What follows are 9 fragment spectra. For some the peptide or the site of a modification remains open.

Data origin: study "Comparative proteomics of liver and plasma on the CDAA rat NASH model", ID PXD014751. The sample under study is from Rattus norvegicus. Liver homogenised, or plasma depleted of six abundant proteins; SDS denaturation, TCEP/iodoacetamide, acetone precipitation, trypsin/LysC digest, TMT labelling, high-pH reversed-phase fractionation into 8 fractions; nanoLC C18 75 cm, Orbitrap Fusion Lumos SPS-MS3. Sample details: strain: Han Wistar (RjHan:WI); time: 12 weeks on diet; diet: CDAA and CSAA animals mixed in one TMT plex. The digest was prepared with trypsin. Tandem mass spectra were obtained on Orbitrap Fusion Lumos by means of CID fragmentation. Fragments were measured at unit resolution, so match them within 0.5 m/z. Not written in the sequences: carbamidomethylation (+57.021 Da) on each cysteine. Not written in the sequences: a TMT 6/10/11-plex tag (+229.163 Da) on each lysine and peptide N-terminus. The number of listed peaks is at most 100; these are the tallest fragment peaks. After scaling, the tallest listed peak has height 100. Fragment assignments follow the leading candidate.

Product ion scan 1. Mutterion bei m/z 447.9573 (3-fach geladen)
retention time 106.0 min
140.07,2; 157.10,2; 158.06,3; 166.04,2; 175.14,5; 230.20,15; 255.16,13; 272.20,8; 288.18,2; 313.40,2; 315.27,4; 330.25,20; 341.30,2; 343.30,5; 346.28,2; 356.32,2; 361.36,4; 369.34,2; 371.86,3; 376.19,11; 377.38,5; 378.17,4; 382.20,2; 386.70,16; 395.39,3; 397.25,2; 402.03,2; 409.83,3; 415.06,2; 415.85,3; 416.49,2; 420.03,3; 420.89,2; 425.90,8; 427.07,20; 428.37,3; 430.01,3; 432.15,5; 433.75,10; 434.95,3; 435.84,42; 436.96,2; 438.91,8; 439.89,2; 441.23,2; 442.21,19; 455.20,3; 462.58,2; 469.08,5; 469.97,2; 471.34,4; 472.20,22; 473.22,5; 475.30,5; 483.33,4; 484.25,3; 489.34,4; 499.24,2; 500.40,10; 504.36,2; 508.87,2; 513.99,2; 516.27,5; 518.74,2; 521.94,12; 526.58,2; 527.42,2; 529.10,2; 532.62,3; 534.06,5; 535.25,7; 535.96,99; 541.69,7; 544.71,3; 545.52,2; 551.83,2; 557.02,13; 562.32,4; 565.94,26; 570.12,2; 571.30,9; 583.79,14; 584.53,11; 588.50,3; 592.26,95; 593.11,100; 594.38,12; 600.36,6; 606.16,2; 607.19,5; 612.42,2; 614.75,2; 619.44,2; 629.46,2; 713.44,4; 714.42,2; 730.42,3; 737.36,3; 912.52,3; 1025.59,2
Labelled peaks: 175.14 (y1 +R) | 272.20 (y2 +P) | 371.86 (y4(2+) +LK) | 435.84 (y5(2+) +Q) | 500.40 (y6(2+) +E) | 343.30 (b1 +L) | 472.20 (b2 +E) | 600.36 (b3 +Q) | 713.44 (b4 +L) | 535.96 (b5(2+) +K) | 584.53 (b6(2+) +P) | 255.16 (y2-NH3) | 442.21 (p-H2O(3+)) | 473.22 (b2 13C) | 714.42 (b4 13C)
Proposed peptide: LEQLKPR
Est. probability: 90%
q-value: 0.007

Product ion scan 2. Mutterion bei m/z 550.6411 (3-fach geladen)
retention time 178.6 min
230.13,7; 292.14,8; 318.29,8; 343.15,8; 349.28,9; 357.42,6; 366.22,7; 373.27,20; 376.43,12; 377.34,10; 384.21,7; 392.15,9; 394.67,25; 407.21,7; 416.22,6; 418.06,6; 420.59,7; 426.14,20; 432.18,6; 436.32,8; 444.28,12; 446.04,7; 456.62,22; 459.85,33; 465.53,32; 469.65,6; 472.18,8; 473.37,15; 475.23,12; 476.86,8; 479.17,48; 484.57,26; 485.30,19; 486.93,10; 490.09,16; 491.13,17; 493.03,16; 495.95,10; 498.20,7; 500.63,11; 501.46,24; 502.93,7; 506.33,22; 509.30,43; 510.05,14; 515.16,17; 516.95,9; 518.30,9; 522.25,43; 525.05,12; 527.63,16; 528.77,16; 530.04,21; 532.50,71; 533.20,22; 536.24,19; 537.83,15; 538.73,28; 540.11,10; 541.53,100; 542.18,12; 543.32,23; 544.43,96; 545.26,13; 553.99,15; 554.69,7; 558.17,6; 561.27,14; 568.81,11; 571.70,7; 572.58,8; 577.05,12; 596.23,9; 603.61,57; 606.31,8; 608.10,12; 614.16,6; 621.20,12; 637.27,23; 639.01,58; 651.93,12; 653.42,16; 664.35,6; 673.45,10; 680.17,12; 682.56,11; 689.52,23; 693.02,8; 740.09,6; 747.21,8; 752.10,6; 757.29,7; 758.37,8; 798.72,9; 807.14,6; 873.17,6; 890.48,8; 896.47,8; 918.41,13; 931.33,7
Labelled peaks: no ion series assigned
Proposed peptide: unidentified

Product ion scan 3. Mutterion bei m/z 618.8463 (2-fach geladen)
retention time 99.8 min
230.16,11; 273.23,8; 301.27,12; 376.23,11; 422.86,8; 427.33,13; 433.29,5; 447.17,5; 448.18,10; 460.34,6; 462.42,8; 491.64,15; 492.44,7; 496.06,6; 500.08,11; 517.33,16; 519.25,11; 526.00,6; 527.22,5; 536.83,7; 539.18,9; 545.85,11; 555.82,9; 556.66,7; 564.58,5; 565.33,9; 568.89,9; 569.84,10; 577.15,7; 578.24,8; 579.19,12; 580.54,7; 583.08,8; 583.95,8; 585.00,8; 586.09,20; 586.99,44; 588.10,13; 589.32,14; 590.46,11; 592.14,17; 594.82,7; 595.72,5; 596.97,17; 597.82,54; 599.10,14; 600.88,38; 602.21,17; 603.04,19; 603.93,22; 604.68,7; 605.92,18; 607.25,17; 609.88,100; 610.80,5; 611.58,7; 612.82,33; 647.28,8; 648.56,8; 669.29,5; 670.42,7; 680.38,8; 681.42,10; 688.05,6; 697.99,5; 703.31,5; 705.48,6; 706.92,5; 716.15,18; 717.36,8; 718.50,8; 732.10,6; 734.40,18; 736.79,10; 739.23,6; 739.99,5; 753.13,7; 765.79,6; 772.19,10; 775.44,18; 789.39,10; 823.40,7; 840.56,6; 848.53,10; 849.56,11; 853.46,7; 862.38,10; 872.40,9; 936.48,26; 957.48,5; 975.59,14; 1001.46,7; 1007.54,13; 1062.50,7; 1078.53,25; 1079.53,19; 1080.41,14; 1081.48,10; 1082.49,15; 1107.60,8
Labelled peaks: 462.42 (y4) | 789.39 (y7 +AQQ) | 936.48 (y8 +F) | 301.27 (b1 +A) | 448.18 (b2 +F) | 519.25 (b3 +A) | 647.28 (b4 +Q) | 775.44 (b5 +Q) | 862.38 (b6 +S) | 975.59 (b7 +L) | 1062.50 (b8 +S) | 957.48 (b7-H2O) | 273.23 (a1) | 609.88 (p-H2O(2+))
Proposed peptide: AFAQQSLSR
Est. probability: 95%
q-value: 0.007

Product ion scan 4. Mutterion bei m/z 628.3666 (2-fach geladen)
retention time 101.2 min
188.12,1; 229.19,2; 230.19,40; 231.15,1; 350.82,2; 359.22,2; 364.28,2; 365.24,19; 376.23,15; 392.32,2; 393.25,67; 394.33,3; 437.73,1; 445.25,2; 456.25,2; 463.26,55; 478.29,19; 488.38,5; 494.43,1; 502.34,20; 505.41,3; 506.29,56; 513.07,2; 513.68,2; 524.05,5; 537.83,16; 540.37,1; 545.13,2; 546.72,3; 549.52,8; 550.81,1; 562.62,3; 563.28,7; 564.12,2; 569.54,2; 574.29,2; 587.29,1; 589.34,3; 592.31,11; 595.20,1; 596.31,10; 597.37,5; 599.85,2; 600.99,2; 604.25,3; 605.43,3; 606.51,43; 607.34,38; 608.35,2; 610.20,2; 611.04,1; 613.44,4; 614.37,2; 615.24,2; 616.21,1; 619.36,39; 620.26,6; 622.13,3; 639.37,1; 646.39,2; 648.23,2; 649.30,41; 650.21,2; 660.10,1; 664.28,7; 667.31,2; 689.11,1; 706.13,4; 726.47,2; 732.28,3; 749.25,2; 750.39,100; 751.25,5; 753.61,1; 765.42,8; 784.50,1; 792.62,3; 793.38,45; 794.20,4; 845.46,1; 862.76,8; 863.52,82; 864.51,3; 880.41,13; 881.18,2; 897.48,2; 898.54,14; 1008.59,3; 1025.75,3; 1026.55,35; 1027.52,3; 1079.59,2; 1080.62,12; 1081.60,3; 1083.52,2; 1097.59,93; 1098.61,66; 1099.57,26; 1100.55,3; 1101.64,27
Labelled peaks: 376.23 (y1 +K) | 505.41 (y2 +E) | 649.30 (y4 +SG) | 750.39 (y5 +T) | 863.52 (y6 +L) | 393.25 (b1 +Y) | 506.29 (b2 +L) | 880.41 (b6) | 732.28 (y5-H2O) | 589.34 (b3-H2O) | 365.24 (a1) | 478.29 (a2) | 619.36 (p-H2O(2+)) | 394.33 (b1 13C) | 650.21 (y4 13C) | 864.51 (y6 13C)
Proposed peptide: YLTSGEK
Est. probability: 60%
Alternative assignments: YLTGSEK (25%)

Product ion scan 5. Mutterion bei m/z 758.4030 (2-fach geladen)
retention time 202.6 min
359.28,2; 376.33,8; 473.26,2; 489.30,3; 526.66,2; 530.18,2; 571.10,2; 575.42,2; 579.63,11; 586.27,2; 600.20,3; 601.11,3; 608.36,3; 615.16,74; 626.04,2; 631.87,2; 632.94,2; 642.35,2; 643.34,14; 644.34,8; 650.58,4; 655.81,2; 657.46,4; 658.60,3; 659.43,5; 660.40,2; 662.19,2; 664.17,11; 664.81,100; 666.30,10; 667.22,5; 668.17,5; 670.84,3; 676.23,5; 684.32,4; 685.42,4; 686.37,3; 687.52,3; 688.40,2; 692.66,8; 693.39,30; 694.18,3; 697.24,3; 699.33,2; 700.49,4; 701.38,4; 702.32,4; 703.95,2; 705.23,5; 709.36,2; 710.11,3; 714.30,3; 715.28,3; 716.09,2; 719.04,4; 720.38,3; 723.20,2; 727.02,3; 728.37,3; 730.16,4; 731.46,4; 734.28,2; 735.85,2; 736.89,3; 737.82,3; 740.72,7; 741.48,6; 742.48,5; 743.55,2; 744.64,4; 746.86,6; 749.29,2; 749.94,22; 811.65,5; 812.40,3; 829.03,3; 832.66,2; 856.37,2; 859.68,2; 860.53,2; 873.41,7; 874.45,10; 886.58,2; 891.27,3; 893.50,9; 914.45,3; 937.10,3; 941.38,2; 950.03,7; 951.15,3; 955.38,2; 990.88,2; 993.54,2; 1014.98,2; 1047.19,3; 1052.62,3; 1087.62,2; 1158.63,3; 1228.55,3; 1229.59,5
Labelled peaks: no ion series assigned
Proposed peptide: no confident match

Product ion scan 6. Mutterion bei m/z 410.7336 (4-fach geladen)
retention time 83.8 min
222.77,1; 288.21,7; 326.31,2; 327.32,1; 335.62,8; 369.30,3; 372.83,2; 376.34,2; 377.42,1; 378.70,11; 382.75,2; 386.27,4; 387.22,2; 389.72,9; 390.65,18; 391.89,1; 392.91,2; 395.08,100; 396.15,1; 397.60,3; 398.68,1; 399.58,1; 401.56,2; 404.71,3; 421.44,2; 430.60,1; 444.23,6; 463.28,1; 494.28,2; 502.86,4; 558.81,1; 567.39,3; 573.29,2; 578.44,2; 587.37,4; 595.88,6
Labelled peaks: no ion series assigned
Proposed peptide: no reliable match

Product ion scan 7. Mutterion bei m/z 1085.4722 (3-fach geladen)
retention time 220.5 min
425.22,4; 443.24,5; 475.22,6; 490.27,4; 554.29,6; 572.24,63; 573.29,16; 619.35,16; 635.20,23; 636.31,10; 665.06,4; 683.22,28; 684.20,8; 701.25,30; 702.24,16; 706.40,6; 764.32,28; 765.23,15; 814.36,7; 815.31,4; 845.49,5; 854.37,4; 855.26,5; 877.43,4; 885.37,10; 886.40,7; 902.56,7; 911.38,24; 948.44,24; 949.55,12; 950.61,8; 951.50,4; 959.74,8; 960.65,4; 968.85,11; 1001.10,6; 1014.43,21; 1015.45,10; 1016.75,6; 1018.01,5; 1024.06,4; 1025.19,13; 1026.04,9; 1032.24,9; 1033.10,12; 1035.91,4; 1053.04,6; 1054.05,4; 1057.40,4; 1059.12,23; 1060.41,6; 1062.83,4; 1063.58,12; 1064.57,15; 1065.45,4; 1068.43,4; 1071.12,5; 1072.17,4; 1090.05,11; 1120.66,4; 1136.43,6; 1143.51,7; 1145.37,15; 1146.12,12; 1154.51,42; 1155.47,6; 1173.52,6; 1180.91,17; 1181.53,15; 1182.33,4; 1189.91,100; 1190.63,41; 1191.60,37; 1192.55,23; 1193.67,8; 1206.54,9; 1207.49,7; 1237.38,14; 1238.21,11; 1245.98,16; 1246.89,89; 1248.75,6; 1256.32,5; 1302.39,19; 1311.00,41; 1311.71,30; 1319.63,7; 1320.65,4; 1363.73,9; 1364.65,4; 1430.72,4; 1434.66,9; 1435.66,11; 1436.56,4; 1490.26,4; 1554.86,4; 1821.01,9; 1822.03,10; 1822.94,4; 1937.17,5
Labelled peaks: no ion series assigned
Proposed peptide: unknown

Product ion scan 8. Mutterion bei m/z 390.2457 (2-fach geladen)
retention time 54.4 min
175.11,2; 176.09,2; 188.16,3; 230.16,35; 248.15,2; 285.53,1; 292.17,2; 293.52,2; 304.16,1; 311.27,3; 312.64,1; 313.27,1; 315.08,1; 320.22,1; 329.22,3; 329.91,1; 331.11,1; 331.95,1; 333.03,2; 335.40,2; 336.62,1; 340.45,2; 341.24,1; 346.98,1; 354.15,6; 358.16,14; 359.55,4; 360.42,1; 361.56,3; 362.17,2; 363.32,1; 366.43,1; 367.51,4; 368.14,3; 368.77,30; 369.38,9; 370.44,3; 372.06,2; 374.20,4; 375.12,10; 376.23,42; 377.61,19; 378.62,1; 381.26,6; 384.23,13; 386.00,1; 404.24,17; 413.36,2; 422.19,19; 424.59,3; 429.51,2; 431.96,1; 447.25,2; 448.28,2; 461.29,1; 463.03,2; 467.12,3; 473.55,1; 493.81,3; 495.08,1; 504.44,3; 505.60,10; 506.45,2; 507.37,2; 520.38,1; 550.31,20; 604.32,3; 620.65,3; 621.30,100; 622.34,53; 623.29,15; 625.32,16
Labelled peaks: no ion series assigned
Proposed peptide: unidentified

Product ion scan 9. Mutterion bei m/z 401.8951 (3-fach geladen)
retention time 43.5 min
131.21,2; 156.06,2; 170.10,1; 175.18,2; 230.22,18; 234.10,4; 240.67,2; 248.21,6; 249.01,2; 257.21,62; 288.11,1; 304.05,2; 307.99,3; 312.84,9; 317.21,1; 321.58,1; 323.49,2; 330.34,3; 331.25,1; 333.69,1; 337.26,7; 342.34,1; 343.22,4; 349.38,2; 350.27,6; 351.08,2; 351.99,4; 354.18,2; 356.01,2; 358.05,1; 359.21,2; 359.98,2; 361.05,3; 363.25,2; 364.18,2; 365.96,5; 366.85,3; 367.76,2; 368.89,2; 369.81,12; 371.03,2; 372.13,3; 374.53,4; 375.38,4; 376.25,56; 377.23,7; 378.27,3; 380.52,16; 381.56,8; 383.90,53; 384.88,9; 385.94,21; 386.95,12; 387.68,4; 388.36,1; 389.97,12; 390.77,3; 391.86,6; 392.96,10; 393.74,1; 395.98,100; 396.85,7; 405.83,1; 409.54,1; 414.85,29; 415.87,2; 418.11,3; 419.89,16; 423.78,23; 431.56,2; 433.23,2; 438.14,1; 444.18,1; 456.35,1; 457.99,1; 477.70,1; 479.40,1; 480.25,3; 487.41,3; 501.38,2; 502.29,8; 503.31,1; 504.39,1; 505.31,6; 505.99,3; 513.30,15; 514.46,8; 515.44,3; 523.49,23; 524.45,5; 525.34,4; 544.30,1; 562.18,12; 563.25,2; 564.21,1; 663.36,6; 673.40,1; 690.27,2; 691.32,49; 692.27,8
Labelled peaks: 376.25 (y1 +K) | 513.30 (y2 +H) | 257.21 (y2(2+)) | 418.11 (b2 +ST) | 505.31 (b3 +S) | 562.18 (b4 +G) | 691.32 (b5 +E) | 414.85 (b6(2+) +H) | 395.98 (p-H2O(3+)) | 377.23 (y1 13C) | 563.25 (b4 13C) | 692.27 (b5 13C)
Proposed peptide: STSGEHK
Est. probability: 90%
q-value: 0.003; Taxon: Rattus norvegicus